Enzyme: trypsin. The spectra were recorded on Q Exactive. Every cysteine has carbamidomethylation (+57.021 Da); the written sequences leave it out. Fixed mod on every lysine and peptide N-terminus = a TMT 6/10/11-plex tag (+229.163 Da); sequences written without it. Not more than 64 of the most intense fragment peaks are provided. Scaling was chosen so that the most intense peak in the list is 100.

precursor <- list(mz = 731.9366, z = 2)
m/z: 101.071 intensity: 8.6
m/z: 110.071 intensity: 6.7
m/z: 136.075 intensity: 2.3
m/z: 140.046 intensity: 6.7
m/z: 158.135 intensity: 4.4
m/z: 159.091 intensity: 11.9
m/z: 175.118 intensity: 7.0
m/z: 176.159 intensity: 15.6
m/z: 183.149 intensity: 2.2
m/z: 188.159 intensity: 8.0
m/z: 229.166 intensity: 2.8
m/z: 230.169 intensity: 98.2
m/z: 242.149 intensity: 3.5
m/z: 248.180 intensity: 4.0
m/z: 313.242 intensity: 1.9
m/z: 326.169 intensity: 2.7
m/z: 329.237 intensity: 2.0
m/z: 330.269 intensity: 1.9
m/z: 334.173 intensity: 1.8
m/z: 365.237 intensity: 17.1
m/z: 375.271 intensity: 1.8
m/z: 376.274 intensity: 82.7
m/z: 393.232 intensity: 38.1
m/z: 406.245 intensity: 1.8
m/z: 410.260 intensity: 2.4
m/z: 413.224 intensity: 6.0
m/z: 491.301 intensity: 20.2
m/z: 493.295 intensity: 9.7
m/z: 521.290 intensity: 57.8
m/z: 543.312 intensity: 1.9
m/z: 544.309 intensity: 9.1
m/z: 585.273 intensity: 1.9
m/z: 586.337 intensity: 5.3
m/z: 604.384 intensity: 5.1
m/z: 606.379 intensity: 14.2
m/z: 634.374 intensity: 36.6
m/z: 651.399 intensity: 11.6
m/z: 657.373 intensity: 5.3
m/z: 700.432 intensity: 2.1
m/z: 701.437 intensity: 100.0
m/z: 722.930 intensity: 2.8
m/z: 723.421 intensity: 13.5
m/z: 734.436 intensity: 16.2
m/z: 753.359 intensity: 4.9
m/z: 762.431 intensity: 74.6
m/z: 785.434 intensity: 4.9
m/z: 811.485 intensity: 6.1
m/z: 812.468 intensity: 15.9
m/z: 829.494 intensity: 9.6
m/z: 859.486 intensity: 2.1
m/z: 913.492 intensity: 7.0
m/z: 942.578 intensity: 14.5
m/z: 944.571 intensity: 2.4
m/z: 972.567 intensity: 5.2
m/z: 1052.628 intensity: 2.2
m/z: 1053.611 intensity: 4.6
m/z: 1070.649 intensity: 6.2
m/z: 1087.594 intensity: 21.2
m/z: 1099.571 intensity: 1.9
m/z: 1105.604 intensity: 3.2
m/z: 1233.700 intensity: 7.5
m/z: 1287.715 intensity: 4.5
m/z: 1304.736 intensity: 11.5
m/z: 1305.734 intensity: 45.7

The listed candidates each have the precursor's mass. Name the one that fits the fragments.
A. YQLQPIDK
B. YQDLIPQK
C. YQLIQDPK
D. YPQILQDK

Answer: A
Totals of matched b and y ions: 13 for A, 6 for B, 8 for C and 6 for D.

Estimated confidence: secure
Peak labels:
  376.274 y1
  491.301 y2
  604.384 y3
  701.437 y4
  829.494 y5
  942.578 y6
  393.232 b1
  521.290 b2
  634.374 b3
  762.431 b4
  859.486 b5
  972.567 b6
  1087.594 b7
  811.485 y5-18
  812.468 y5-17
  406.245 y5-18^2
  1052.628 y7-18
  1053.611 y7-17
  365.237 a1
  493.295 a2
  606.379 a3
  734.436 a4
  944.571 a6
  722.930 p-18^2
  723.421 p-17^2
  242.149 int QL
  326.169 int PID
  101.071 immonium Q
  136.075 immonium Y
  230.169 tag ion